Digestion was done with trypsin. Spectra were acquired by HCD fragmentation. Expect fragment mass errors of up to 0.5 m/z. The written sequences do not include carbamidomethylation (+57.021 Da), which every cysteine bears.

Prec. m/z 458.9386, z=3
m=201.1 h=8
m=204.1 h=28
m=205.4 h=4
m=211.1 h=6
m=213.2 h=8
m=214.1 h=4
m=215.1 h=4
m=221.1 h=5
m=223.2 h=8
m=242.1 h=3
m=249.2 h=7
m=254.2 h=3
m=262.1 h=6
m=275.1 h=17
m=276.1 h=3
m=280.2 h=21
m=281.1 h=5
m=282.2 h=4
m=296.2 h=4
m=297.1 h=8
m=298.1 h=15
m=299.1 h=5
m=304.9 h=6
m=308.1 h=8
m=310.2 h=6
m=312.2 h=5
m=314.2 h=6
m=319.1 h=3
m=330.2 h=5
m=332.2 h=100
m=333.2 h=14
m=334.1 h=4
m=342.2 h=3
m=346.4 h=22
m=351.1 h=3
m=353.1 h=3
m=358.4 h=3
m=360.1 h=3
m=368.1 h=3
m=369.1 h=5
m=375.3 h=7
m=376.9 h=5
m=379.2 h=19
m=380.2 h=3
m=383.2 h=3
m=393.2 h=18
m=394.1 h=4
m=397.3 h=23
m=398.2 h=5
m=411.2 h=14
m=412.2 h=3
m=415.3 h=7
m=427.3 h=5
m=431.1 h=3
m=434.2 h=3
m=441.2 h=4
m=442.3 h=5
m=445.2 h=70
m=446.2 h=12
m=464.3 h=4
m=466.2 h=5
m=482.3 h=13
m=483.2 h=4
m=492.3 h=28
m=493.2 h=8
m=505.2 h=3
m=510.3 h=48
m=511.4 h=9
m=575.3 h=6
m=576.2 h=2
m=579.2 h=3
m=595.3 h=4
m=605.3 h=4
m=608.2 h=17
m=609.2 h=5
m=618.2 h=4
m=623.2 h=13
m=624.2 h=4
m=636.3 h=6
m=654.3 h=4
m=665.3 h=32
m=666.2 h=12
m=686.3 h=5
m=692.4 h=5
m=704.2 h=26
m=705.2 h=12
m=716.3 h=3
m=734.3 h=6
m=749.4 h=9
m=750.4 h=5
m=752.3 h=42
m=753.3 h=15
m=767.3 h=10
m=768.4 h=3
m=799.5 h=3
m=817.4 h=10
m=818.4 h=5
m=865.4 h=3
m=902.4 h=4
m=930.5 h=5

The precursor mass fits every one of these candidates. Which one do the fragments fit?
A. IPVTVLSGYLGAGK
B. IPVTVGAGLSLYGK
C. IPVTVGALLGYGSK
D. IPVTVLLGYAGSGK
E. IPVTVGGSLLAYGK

A, i.e. IPVTVLSGYLGAGK. The counts of b and y ions that match are 19 for A, 8 for B, 9 for C, 10 for D and 10 for E.

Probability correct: 99%
Identified fragments: y(2) = 204.1; b(2) = 211.1; y(3) = 275.1; b(3) = 310.2; y(4) = 332.2; b(4)-H2O = 393.2; b(4)-H2O 13C = 394.1; b(4) = 411.2; b(4) 13C = 412.2; y(5) = 445.2; y(5) 13C = 446.2; a(5) = 482.3; b(5)-H2O = 492.3; b(5)-H2O 13C = 493.2; b(5) = 510.3; b(5) 13C = 511.4; y(6) = 608.2; y(6) 13C = 609.2; b(6) or y(13)-NH3^2 = 623.2; y(7) = 665.3; y(7) 13C = 666.2; b(8)-H2O = 749.4; b(8)-H2O 13C = 750.4; y(8) = 752.3; y(8) 13C = 753.3; b(8) = 767.3; b(8) 13C = 768.4; y(9) = 865.4; b(9) = 930.5